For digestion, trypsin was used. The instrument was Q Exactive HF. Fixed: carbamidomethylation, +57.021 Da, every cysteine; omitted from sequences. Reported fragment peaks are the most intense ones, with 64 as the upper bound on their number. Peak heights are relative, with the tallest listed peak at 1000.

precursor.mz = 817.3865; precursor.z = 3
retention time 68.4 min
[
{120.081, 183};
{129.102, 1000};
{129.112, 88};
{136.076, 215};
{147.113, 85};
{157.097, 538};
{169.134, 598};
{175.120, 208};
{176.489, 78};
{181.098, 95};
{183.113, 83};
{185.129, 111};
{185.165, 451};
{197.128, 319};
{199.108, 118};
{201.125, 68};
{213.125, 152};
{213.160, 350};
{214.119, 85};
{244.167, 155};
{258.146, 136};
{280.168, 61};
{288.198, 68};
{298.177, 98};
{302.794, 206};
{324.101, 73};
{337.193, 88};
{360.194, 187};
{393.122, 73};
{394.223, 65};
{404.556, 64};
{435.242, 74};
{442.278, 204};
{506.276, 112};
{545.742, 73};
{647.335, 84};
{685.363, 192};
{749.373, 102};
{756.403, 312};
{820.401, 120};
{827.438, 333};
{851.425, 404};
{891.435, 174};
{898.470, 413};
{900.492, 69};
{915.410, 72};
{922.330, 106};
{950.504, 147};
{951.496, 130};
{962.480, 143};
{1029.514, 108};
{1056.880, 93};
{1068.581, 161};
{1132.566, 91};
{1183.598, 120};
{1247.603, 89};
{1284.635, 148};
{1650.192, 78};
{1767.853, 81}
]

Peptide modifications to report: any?
Yep: oxidation on M22.

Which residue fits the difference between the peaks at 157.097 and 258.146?
The gap equals 101.049 and corresponds to threonine (T), which has a residue mass of 101.048.

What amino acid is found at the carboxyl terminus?
Arginine (R).

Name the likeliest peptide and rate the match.
GVTPVYCSTHTDGIAAANEAIM(+15.99)R
Chance of being right: 0.99

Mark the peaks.
y1 175.120; y3 435.242; y4 506.276; y6 749.373; y7 820.401; y8 891.435; y9 962.480; y11 1132.566; y12 1247.603; b2 157.097; b3 258.146; y4-CH4SO 442.278; y6-CH4SO 685.363; y7-CH4SO 756.403; y8-CH4SO 827.438; y11-CH4SO 1068.581; b4-H2O 337.193; a2 129.102; AAA internal 214.119; VTP-H2O internal 280.168; VTP internal 298.177; PVY internal 360.194; imm. R 129.112; imm. Y 136.076

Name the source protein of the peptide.
Pyruvate kinase (pykA, B4EVU2, Proteus mirabilis), residues 422 to 444.

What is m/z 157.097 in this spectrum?
m/z 157.097 is b2: the first 2 residues (GV), charge 1+.